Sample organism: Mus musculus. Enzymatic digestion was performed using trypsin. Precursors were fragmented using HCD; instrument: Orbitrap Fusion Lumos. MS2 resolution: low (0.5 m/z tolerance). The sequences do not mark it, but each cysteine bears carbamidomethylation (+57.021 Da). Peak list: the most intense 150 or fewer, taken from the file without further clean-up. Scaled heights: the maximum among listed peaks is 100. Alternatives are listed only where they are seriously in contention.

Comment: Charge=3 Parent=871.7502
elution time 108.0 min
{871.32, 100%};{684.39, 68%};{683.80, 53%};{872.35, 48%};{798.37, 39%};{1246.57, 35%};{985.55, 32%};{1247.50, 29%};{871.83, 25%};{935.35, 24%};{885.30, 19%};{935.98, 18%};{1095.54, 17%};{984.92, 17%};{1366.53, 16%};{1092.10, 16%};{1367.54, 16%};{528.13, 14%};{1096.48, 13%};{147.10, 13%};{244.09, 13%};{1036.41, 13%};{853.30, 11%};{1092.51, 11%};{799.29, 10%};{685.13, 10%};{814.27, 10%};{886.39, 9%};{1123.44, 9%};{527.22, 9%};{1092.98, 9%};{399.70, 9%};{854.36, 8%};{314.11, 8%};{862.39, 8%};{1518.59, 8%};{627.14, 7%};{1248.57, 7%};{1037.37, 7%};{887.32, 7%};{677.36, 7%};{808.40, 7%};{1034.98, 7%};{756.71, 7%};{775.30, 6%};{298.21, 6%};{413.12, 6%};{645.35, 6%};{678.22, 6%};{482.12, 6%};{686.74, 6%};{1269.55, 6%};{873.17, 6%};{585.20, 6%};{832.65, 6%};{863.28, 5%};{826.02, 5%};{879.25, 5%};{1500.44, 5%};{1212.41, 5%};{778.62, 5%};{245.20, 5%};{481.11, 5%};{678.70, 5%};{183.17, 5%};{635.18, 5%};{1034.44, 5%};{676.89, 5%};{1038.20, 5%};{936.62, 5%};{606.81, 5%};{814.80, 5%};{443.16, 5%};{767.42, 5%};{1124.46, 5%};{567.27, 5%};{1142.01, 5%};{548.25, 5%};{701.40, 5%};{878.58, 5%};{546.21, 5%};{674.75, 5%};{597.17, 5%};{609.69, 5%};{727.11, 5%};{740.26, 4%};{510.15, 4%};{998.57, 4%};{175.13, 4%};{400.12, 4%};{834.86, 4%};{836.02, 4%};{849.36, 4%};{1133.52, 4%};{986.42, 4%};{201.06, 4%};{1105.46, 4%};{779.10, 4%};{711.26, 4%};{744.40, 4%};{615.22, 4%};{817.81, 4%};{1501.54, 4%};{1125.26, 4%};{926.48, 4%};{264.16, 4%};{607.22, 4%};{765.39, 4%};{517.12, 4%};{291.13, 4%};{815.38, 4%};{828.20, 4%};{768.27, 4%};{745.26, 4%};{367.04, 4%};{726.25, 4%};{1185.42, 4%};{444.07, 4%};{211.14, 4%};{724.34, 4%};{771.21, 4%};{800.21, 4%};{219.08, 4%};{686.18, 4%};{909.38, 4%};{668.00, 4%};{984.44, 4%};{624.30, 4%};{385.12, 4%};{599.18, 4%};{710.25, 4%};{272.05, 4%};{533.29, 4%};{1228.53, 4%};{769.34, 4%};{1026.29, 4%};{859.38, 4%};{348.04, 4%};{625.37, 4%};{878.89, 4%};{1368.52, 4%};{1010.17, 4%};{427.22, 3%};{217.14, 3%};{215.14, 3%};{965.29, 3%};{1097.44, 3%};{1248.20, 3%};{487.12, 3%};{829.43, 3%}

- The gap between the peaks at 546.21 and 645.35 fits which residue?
  Observed difference: 99.14. Matching residue: valine (V). Residue mass: 99.07.

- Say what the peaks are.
  175.13 (y1 +R); 527.22 (y5); 701.40 (y7 +SS); 798.37 (y8 +P); 399.70 (y8++); 885.30 (y9 +S); 998.57 (y10 +L); 1095.54 (y11 +P); 676.89 (y13++ +KE); 756.71 (y14++ +C); 814.27 (y15++ +D); 878.89 (y16++ +E); 935.35 (y17++ +L); 984.92 (y18++ +V); 1092.10 (y20++ +DV); 546.21 (b5); 645.35 (b6 +V); 744.40 (b7 +V); 1518.59 (b13); 808.40 (b14++ +P); 314.11 (b3-H2O); 528.13 (b5-H2O); 627.14 (b6-H2O); 217.14 (a2); 799.29 (y8 iso1); 886.39 (y9 iso1); 1096.48 (y11 iso1)

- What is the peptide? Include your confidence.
  EDSVDVVLEDCKEPLSPSSPPTGR - 0.99